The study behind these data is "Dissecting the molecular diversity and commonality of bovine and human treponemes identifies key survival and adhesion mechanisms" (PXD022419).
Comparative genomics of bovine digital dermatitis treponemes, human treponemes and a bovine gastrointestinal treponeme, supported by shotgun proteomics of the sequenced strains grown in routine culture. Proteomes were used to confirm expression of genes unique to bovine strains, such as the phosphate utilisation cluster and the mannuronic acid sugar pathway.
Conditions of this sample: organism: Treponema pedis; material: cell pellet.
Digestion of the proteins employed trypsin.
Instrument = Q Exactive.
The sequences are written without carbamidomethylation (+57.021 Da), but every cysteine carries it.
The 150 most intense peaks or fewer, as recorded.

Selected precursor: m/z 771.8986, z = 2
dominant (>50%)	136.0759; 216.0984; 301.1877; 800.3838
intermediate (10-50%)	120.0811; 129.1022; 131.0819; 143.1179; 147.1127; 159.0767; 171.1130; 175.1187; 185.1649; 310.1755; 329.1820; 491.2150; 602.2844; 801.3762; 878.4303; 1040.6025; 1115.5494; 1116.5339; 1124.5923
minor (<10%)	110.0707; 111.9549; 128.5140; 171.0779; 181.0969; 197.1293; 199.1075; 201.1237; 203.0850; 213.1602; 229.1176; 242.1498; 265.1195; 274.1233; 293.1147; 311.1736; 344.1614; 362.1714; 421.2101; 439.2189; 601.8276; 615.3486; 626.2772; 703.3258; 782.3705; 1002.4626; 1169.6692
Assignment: SAGLVLAMPTYEYK
Assignment confidence: very strong, 99%
Mass error: +1.7 ppm
Intensity explained: 78%
Bond coverage: 11 of 13
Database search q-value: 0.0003
Source protein: Metallo-beta-lactamase (TPE_1223, S5ZZK3)
Position in protein: 312-325
Neutral mass: 1541.783 Da
Order not fixed by the main ion series: S1-A2, A7-M8
Peak annotations: 129.1022 [y1-H2O]; 131.0819 [a2]; 136.0759 [Y immonium]; 143.1179 [int(GL-CO)]; 147.1127 [y1]; 159.0767 [b2]; 171.1130 [int(GL)]; 181.0969 [int(PT-H2O)]; 185.1649 [int(LV-CO)]; 199.1075 [int(PT)]; 203.0850 [int(AM)]; 213.1602 [int(LV)]; 216.0984 [b3]; 242.1498 [int(AGL)]; 265.1195 [int(TY)]; 293.1147 [int(YE)]; 301.1877 [a4]; 310.1755 [y2]; 311.1736 [b4-H2O]; 329.1820 [b4]; 344.1614 [int(PTY-H2O)]; 362.1714 [int(PTY)]; 421.2101 [y3-H2O]; 439.2189 [y3]; 491.2150 [int(PTYE)]; 602.2844 [y4]; 703.3258 [y5]; 782.3705 [y6-H2O]; 800.3838 [y6]; 1002.4626 [y8]; 1115.5494 [y9]